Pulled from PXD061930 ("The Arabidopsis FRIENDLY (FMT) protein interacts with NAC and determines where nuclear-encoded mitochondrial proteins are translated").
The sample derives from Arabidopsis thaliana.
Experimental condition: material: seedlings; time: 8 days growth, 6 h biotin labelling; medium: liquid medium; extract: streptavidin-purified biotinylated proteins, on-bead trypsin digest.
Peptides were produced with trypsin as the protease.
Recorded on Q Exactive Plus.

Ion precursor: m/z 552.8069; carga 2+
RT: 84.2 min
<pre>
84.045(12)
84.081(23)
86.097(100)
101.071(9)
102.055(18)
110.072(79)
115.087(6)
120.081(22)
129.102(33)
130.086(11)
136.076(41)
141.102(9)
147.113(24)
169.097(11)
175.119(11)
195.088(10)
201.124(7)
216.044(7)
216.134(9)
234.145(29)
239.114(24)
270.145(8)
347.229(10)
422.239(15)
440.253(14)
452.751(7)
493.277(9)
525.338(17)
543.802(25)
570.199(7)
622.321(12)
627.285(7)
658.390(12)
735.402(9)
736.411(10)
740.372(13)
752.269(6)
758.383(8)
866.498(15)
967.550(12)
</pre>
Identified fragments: 84.081: K-NH3 immonium | 86.097: L/I immonium | 110.072: H immonium | 120.081: F immonium | 129.102: y1-H2O | 130.086: y1-NH3 | 147.113: y1 | 201.124: int. SL | 216.134: y2-H2O | 234.145: y2 | 239.114: b2 | 347.229: y3 | 543.802: p-H2O++ | 627.285: b6-H2O | 740.372: b7-H2O | 758.383: b7 | 866.498: y8 | 967.550: y9
Assignment: HTTFASLLSK (0.99)
Modifications: none | Molecular formula: C50H81N13O15 | Monoisotopic mass: 1103.5975 Da | Precursor error: +1.6 ppm | Explained intensity: 64% | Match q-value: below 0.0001